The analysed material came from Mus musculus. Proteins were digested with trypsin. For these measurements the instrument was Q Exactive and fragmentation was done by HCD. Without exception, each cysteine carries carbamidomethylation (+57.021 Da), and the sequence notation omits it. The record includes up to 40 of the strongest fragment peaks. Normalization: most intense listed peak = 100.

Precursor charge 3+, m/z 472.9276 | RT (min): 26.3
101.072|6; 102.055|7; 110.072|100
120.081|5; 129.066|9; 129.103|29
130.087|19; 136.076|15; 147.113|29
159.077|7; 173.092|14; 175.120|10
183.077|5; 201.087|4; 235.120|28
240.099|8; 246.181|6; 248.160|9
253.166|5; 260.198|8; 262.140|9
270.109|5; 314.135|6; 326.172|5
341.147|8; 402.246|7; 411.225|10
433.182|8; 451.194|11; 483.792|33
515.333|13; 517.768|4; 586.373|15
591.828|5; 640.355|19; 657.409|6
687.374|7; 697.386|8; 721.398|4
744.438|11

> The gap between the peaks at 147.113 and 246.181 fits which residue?
Gap: 99.068 | Match: valine (V) | Residue mass: 99.068

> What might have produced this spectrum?
HPTDIRPPEQVK [very strong]

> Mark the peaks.
imm Q at 101.072, imm E at 102.055, imm H at 110.072, y1-H2O at 129.103, y1-NH3 at 130.087, y1 at 147.113, b2 at 235.120, y2 at 246.181, internal PTD at 314.135, b4-H2O at 433.182, b4 at 451.194, y8²⁺ at 483.792, y10²⁺ at 591.828, y11²⁺ at 640.355, y6 at 697.386